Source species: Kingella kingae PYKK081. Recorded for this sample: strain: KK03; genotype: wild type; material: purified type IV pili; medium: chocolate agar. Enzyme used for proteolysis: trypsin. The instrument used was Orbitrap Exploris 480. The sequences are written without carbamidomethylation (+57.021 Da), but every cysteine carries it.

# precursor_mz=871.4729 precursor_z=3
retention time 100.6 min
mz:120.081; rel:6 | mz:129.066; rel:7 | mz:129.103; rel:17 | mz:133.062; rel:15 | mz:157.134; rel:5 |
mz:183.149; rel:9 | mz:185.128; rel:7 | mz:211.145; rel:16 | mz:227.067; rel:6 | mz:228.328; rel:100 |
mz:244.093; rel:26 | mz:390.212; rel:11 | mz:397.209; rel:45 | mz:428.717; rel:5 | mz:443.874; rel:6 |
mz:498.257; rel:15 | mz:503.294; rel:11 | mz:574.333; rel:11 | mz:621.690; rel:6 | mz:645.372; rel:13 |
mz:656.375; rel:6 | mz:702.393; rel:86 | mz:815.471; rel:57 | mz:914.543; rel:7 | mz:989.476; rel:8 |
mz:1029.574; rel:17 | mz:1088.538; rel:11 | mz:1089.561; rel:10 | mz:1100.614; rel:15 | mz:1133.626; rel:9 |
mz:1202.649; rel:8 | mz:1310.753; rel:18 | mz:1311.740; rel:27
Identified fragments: y4 at 390.212, y5 at 503.294, y6 at 574.333, y7 at 645.372, y8 at 702.393, y9 at 815.471, y10 at 914.543, y11 at 1029.574, y12 at 1100.614, y14 at 1310.753, b2 at 185.128, b10 at 989.476, b11 at 1088.538, y23-H2O^2+ at 1133.626, a2 at 157.134, internal-GA at 129.066, internal-PL-CO at 183.149, internal-PL at 211.145, internal-PLAD at 397.209, imm(F) at 120.081
Candidate peptides:
#1 ALGSAEQFNAVLTPLADVLGAAIGASR [0.99]
PTMs: none
Chemical formula: C115H190N32O37
Error: -0.0 ppm
Explained intensity: 60%
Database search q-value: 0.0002
Protein: Electron transfer flavoprotein subunit alpha (etfA, A0AAX2J294)
Residues: 202-228
Species: Kingella kingae
Precursor neutral mass: 2611.397 Da
Stretches of unproven order: A1-L2, G3-A10, L12-T13, P14-L15, G24-R27